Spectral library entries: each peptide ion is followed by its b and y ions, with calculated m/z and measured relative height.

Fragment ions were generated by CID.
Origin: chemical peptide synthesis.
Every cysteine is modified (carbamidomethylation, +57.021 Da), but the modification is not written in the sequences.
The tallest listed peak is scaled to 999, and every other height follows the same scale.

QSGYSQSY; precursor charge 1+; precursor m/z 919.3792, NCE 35
397.172(204) y3
436.183(318) b4
484.204(295) y4
523.215(931) b5
647.267(91) y5
651.273(840) b6
704.289(999) y6
738.305(931) b7
791.321(204) y7

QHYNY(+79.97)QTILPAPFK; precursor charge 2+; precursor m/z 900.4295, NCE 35
391.234(220) y3
429.188(20) b3
443.773(10) y8 2+
462.271(30) y4
507.803(10) y9 2+
559.324(719) y5
564.729(10) b8 2+
621.271(20) b9 2+
669.798(20) b10 2+
672.408(999) y6
686.339(10) y11 2+
705.316(20) b11 2+
753.842(30) b12 2+
767.871(90) y12 2+
785.492(60) y7
786.261(50) b5
827.377(50) b13 2+
836.400(480) y13 2+
886.540(110) y8
914.319(20) b6
1014.598(70) y9
1015.367(40) b7
1128.451(80) b8
1241.535(40) b9
1257.628(50) y10
1371.671(90) y11
1409.625(10) b11
1534.734(80) y12
1653.746(30) b13

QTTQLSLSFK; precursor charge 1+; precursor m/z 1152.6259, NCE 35
331.161(20) b3
381.213(220) y3
459.220(60) b4
494.297(350) y4
572.304(90) b5
581.329(999) y5
659.336(90) b6
694.413(519) y6
772.420(140) b7
822.472(200) y7
859.452(160) b8
923.520(500) y8
1006.520(390) b9
1024.567(140) y9

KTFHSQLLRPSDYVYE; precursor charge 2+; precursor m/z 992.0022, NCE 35
311.124(40) y2
514.277(70) b4
556.322(20) b9 2+
573.255(40) y4
601.309(30) b5
648.365(30) b11 2+
688.282(10) y5
705.878(280) b12 2+
729.368(40) b6
735.367(20) y12 2+
787.410(230) b13 2+
803.897(110) y13 2+
836.944(999) b14 2+
842.452(70) b7
872.367(270) y7
877.431(50) y14 2+
918.476(939) b15 2+
927.955(130) y15 2+
955.536(170) b8
1028.468(250) y8
1111.637(490) b9
1141.552(150) y9
1254.636(100) y10
1295.722(10) b11
1382.695(70) y11
1410.749(160) b12
1469.727(170) y12
1573.812(10) b13
1606.786(60) y13
1672.881(20) b14
1753.854(20) y14

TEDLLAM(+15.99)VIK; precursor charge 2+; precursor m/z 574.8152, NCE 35
231.098(291) b2
260.197(182) y2
346.124(345) b3
359.265(127) y3
402.257(73) y7 2+
459.209(363) b4
459.770(309) y8 2+
506.301(254) y4
524.291(54) y9 2+
643.330(109) b6
690.422(654) y6
790.365(54) b7
803.506(200) y7
889.434(236) b8
918.533(999) y8
1002.518(327) b9

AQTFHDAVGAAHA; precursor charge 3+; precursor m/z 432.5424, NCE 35
200.103(90) b2
213.608(30) y5 2+
227.114(20) y2
263.143(20) y6 2+
298.151(100) y3
301.151(20) b3
350.656(30) b6 2+
369.188(40) y4
386.175(50) b7 2+
424.704(60) y9 2+
426.210(280) y5
464.220(20) b9 2+
498.238(60) y10 2+
499.738(10) b10 2+
525.278(80) y6
535.257(20) b11 2+
548.762(999) y11 2+
596.315(30) y7
603.786(50) b12 2+
612.791(10) y12 2+
771.342(40) b7
870.410(10) b8